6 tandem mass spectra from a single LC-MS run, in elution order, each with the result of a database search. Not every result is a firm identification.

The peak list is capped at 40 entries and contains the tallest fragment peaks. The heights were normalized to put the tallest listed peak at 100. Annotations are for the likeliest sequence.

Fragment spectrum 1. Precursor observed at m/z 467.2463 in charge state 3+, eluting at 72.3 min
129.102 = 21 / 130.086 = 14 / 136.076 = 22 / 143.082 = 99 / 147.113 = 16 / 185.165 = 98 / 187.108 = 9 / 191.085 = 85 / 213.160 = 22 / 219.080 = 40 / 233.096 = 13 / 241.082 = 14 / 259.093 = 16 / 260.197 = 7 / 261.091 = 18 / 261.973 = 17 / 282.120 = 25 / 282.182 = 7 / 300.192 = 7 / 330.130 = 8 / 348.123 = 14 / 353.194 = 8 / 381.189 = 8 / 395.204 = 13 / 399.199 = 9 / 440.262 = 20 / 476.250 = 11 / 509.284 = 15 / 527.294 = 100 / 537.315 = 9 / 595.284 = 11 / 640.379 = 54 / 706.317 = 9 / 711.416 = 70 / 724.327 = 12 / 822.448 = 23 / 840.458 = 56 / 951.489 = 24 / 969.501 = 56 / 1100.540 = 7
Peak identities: {"y1-H2O": 129.102, "y1-NH3": 130.086, "y1": 147.113, "a2": 185.165, "int VS": 187.108, "int SM-CO": 191.085, "b2": 213.160, "int SM": 219.080, "int ME-CO": 233.096, "int EE-H2O": 241.082, "int EE": 259.093, "int ME": 261.091, "int SH(cam)": 282.120, "b3-H2O": 282.182, "b3": 300.192, "int EEA": 330.130, "int SME": 348.123, "int SH(cam)V": 381.189, "int ISH(cam)": 395.204, "y3": 440.262, "y8-H2O++": 476.250, "y4-H2O": 509.284, "y4": 527.294, "y5": 640.379, "y6": 711.416, "y7-H2O": 822.448, "y7": 840.458, "y8-H2O": 951.489, "y8": 969.501, "y9": 1100.540}
Candidates, best first: {"IVSMEEAISH(cam)VK": "75%"}

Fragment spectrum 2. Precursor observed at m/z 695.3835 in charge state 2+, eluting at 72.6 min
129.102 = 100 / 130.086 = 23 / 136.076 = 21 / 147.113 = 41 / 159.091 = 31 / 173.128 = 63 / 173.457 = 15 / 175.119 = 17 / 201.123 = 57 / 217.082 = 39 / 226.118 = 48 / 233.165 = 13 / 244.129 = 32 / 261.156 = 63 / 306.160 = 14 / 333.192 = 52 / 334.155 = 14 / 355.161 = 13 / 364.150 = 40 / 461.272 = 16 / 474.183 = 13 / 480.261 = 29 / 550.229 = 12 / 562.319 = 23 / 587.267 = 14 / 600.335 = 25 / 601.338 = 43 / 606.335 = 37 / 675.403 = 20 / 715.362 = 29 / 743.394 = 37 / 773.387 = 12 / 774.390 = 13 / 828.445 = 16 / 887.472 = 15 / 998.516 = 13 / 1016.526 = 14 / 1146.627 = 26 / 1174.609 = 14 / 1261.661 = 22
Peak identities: {"y1-H2O": 129.102, "y1-NH3": 130.086, "y1": 147.113, "b2-H2O": 226.118, "b2": 244.129, "y2": 261.156, "y4": 461.272, "y5": 562.319, "y6": 675.403, "b7": 715.362, "b8": 828.445, "b10-H2O": 998.516, "b10": 1016.526, "y11": 1146.627, "y12": 1261.661}
Candidates, best first: {"KN(deam)GTEALLTSINK": "95%"}
Formula: C59H104N16O22
Theoretical neutral mass: 1388.7511 Da
Protein: Phosphate/phosphite/phosphonate ABC transporter, periplasmic binding protein (phnD, D5RCG2)
Position in protein: 97-109

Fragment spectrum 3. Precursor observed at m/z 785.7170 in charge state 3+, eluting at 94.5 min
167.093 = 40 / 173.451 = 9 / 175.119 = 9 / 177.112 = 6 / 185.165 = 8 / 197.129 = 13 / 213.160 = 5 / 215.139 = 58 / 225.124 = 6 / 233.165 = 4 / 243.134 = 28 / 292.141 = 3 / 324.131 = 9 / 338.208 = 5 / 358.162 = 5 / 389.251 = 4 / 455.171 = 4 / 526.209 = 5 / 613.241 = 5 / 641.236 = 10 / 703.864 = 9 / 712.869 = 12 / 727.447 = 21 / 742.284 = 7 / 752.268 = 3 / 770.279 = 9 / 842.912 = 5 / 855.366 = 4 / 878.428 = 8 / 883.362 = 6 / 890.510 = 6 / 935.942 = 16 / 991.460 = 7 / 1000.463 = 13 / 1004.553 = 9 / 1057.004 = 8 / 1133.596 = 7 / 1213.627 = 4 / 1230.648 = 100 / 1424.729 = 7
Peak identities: {"y1": 175.119, "a2": 215.139, "b2-H2O": 225.124, "b2": 243.134, "int H(cam)P": 292.141, "int EH(cam)": 324.131, "b3-H2O": 338.208, "int LED": 358.162, "y3": 389.251, "int MEH(cam)": 455.171, "int AMEH(cam)": 526.209, "y11-H2O++": 703.864, "y11++": 712.869, "y6": 727.447, "y13++": 842.912, "y14++": 878.428, "y7": 890.510, "y15++": 935.942, "y16-H2O++": 991.460, "y16++": 1000.463, "y8": 1004.553, "y17++": 1057.004, "y9": 1133.596, "y10-NH3": 1213.627, "y10": 1230.648, "y11": 1424.729}
Candidates, best first: {"ELLEDAMEH(cam)PENYPQLTIR": "90%"}
Formula: C102H159N27O35S
Theoretical neutral mass: 2354.1213 Da
Protein: Formate acetyltransferase (pflB, D5RDZ7)
Position in protein: 697-715

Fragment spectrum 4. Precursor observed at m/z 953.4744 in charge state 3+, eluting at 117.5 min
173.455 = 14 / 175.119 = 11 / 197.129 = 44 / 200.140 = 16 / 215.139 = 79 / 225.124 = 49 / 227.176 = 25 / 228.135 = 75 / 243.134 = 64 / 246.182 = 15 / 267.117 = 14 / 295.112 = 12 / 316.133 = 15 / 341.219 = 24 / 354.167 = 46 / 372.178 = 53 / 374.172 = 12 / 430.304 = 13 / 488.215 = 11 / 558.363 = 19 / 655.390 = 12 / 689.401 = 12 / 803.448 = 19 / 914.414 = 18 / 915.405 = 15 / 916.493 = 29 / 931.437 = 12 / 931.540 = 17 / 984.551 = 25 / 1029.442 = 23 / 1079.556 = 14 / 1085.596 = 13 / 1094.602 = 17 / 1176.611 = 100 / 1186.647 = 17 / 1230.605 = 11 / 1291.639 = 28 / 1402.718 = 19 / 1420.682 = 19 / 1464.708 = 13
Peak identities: {"y1": 175.119, "b6": 689.401, "y8": 914.414, "y9": 1029.442}
Candidates, best first: {"YELGLLQTDVSLGNINVN(deam)GSNNYGFR": "40%"}

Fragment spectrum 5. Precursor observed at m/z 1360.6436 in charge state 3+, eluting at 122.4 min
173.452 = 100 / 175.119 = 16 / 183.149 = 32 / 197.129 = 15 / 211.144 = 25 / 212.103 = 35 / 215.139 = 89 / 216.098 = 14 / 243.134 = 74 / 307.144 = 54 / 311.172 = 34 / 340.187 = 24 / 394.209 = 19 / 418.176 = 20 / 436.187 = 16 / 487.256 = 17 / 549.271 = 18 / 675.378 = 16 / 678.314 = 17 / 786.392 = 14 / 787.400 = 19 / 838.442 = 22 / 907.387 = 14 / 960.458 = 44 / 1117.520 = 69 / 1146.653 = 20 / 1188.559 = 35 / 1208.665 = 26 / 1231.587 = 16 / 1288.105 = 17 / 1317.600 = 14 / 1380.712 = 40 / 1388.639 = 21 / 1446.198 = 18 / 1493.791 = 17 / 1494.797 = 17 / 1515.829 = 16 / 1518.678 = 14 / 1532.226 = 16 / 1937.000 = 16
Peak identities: {"int PI-CO": 183.149, "int PI": 211.144, "a2": 215.139, "b2": 243.134, "y2": 307.144, "int PIE": 340.187, "y3-H2O": 418.176, "y3": 436.187, "b4": 487.256, "y4": 549.271, "y5": 678.314, "y7": 907.387, "y9": 1117.520, "y10": 1188.559, "y11": 1317.600, "y12": 1388.639, "y24++": 1446.198, "y26++": 1532.226}
Candidates, best first: {"EIFPIESSNGDVR(cit)LEYIGYELHEAEAPLNDELEC(cam)K": "25%", "EIFPIESSN(deam)GDVRLEYIGYELHEAEAPLNDELEC(cam)K": "10%"}
The doubt is over which residue is modified.

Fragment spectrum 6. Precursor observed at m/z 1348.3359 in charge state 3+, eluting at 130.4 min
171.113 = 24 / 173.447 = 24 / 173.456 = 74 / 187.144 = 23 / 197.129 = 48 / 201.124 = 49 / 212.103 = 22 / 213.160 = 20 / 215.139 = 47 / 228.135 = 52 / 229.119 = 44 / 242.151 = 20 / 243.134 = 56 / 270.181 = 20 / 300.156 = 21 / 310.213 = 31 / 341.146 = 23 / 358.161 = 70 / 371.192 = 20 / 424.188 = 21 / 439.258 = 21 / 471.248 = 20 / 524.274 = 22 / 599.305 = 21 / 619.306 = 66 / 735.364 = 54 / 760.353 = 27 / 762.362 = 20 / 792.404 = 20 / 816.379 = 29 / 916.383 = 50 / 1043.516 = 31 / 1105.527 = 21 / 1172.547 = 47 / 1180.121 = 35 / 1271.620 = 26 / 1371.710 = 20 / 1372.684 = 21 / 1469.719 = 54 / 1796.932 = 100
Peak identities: {"a2": 201.124, "b2": 229.119, "int GLV": 270.181, "int DIA": 300.156, "b3": 358.161, "int EIQ": 371.192, "b4": 471.248, "b5": 599.305, "y7": 619.306, "b6": 762.362, "b20-H2O++": 1105.527}
Candidates, best first: {"DLEIQYVKDDETVHAVN(deam)GISVDIAEGETLGLVGETGAGK": "55%"}

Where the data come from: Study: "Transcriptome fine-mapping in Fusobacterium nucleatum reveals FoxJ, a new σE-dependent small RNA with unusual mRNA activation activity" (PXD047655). The origin of the sample is Fusobacterium nucleatum subsp. nucleatum ATCC 23726. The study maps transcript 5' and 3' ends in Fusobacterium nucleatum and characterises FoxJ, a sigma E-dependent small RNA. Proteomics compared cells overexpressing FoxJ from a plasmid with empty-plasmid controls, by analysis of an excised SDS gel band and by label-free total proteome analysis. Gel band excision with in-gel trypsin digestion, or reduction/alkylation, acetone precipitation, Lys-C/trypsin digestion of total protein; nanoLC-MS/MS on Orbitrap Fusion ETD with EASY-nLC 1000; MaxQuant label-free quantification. The sample: strain: ATCC 23726; material: cells; genome: NZ_CP028109.1. The protein sample was treated with trypsin for digestion. Peptides were fragmented with HCD and the spectra were recorded on Orbitrap Fusion.